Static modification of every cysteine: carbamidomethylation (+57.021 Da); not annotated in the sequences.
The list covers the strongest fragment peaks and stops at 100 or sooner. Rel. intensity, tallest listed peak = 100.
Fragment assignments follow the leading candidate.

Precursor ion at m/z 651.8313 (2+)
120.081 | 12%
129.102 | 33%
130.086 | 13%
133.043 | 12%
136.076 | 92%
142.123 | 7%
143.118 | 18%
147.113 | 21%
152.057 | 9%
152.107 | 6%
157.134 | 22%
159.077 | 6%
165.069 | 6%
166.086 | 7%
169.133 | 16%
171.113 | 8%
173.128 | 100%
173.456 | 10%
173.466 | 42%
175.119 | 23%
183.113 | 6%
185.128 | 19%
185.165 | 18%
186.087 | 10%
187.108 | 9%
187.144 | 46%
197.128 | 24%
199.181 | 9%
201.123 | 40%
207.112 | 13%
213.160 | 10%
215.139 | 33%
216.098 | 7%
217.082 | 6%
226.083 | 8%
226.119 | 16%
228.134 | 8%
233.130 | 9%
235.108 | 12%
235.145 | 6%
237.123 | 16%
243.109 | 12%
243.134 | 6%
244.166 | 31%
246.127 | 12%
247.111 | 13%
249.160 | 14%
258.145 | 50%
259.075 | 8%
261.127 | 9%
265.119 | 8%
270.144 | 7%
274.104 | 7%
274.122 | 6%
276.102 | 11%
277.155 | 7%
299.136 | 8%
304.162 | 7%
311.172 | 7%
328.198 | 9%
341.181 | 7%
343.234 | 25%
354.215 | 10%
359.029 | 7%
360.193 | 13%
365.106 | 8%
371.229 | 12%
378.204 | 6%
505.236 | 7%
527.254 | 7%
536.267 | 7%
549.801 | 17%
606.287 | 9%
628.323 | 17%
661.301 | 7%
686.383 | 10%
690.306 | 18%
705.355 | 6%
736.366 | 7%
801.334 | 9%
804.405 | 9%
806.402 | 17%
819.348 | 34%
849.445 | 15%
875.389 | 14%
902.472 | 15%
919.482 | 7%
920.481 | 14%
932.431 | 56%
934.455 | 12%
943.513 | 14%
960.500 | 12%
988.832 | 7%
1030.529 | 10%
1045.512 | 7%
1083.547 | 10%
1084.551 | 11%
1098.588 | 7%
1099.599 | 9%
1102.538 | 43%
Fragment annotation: [(175.119, "y1+"), (304.162, "y2+"), (690.306, "y5+"), (819.348, "y6+"), (932.431, "y7+"), (1045.512, "y8+"), (1102.538, "y9+"), (201.123, "b2+"), (258.145, "b3+"), (371.229, "b4+"), (801.334, "y6-H2O+"), (183.113, "b2-H2O+"), (173.128, "a2+"), (343.234, "a4+")]
Best hit: SIGIIEQEEER
P(correct): 0.99
Modifications: none
Chemical formula: C54H91N15O22
Calculated mass: 1301.6463 Da
Error: +1.3 ppm
Explained intensity: 28%
Cleavages seen: 7 of 10
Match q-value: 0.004
Observed mass: 1301.648 Da

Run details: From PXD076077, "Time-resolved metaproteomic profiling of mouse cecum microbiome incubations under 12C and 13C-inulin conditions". The protein sample was treated with trypsin for digestion. For these measurements the instrument was Orbitrap Fusion and fragmentation was done by HCD.